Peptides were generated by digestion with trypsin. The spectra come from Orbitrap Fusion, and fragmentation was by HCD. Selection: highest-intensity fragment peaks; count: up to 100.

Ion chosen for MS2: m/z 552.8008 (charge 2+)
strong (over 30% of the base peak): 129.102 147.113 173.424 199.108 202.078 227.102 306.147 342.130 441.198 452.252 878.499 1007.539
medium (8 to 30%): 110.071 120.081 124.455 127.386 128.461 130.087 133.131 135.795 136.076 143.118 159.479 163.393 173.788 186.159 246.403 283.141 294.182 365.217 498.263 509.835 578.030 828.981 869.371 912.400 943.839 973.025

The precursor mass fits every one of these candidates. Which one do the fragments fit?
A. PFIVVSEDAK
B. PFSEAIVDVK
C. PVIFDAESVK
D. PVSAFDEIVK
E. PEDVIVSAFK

PEDVIVSAFK, option E. Match counts for b and y ions: 2 for A, 2 for B, 2 for C, 2 for D and 9 for E.

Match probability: 99%
Fragment matches: F immonium 120.081 | y1-H2O 129.102 | y1-NH3 130.087 | y1 147.113 | a2 199.108 | b2 227.102 | y2 294.182 | internal-SAF 306.147 | b3 342.130 | y3 365.217 | b4 441.198 | y4 452.252 | y8 878.499 | y9 1007.539